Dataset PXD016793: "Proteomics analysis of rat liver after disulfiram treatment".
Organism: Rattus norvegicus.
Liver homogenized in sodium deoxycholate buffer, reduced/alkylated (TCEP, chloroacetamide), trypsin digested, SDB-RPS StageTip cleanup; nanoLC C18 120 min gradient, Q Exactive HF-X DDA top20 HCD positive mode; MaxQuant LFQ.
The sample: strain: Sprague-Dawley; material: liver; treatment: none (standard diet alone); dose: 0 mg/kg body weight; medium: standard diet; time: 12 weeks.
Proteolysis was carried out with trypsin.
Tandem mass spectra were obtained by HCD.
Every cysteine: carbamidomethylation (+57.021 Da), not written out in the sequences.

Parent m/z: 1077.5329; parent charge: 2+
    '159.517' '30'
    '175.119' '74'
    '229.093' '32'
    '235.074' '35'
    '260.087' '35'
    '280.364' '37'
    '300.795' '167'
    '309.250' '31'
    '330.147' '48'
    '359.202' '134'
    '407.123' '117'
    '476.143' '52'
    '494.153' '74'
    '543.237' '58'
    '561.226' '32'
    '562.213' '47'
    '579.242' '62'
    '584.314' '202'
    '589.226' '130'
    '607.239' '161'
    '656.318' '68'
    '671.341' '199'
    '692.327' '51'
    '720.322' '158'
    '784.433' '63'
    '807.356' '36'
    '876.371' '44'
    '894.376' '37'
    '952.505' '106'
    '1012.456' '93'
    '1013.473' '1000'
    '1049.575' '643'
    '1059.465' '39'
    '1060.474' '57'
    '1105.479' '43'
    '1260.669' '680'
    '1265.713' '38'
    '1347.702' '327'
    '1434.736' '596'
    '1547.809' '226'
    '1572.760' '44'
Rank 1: M(+15.99)SGDSLISSPNPPALSPQPSR
Probability: 0.99
Mods: oxidation on M1
Precursor error: +4.2 ppm
Backbone bonds with an ion: 13 of 20
Measured neutral mass: 2153.051 Da
Matched peaks:
175.119: y1
235.074: b2
260.087: internal SGD
359.202: y3
407.123: b4
476.143: b5-H2O
494.153: b5
543.237: b6-CH4SO
579.242: a6
584.314: y5
589.226: b6-H2O
607.239: b6
671.341: y6
692.327: a7
720.322: b7
784.433: y7
807.356: b8
876.371: b9-H2O
894.376: b9
1049.575: y10
1105.479: b11
1260.669: y12
1347.702: y13
1434.736: y14
1547.809: y15